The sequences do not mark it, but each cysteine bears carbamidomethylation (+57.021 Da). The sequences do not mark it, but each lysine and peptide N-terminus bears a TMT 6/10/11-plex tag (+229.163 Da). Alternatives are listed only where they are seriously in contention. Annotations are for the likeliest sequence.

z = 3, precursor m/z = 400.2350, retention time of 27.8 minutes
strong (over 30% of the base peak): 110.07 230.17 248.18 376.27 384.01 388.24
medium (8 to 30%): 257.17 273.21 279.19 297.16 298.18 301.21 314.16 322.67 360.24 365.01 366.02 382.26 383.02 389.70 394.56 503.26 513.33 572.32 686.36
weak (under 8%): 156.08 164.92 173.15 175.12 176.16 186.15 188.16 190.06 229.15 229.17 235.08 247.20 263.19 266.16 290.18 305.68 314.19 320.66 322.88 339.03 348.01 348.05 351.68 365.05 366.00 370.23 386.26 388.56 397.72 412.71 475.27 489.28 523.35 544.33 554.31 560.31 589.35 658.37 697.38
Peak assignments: y1 +K = 376.27, y2 +H = 513.33, y2^2 = 257.17, y3^2 +N = 314.19, b1 +A = 301.21, b2 +S = 388.24, b4 +PS = 572.32, b5 +N = 686.36, y3-NH3^2 = 305.68, y4-NH3 = 697.38, y5-NH3^2 = 397.72, b2-H2O = 370.23, b4-H2O = 554.31, a1 = 273.21, a2 = 360.24, a4 = 544.33, a5 = 658.37, prec-NH3^3 = 394.56, immonium H = 110.07, tag ion = 230.17
Best candidate: ASPSNHK (99%)
Modified residues: only the fixed ones; Calculated mass: 1197.6872 Da; Intensity explained: 55%; Cleavages seen: 5 of 6; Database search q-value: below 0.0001; Protein match: Krev interaction trapped protein 1 (Krit1, Q6S5J6); Residues: 648-654; Protein's organism: Mus musculus; Residues the ladder does not order: P3-S4

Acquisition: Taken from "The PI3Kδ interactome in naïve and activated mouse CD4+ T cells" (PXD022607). This sample is of Mus musculus origin. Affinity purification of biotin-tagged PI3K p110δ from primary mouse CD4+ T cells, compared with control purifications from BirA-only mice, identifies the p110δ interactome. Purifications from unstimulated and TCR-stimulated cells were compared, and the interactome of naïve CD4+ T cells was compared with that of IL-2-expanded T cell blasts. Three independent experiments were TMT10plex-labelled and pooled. Protein cleavage by trypsin. Instrument: Q Exactive Plus, HCD.